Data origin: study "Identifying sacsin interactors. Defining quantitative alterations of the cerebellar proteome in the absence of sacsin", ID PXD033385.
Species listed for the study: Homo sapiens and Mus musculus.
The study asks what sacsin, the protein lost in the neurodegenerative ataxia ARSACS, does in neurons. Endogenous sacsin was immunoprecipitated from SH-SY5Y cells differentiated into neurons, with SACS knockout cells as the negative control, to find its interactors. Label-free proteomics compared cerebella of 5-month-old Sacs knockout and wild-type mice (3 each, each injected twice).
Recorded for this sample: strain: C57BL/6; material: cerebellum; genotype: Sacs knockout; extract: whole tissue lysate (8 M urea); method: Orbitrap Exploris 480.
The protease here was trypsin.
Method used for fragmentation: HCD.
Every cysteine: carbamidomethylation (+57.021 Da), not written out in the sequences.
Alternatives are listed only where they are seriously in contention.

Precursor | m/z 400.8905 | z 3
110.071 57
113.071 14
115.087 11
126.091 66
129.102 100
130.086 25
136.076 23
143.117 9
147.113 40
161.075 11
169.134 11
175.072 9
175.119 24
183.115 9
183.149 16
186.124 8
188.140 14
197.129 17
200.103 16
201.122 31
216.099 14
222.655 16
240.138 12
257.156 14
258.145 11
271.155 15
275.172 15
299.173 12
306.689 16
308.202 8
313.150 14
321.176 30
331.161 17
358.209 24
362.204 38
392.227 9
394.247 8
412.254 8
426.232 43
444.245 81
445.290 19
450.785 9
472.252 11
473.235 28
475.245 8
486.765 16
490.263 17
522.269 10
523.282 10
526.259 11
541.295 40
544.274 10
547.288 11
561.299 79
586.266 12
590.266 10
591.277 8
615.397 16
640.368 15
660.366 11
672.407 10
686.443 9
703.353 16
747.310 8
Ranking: {"DSKLPVAQSQK": 0.99}
Elemental formula: C51H89N15O18 | Calculated monoisotopic mass: 1199.6510 Da | Mass error: -1.1 ppm | Share of listed intensity explained: 53% | Bond coverage: 8 of 10 | Protein's organism: Mus musculus
What each peak is:
m/z 129.102: y1-H2O
m/z 444.245: b4
m/z 561.299: y5
m/z 426.232: b4-H2O
m/z 147.113: y1
m/z 541.295: b5
m/z 362.204: y3
m/z 473.235: y4-NH3
m/z 130.086: y1-NH3
m/z 490.263: y4
m/z 197.129: internal PV
m/z 331.161: b3
m/z 200.103: internal AQ
m/z 640.368: b6
m/z 271.155: b5++
m/z 275.172: y2
m/z 313.150: b3-H2O
m/z 216.099: internal QS
m/z 299.173: internal VAQ
m/z 472.252: y4-H2O
m/z 660.366: y6
m/z 258.145: y2-NH3
m/z 169.134: internal PV-CO
m/z 544.274: y5-NH3
m/z 523.282: b5-H2O
m/z 175.072: a2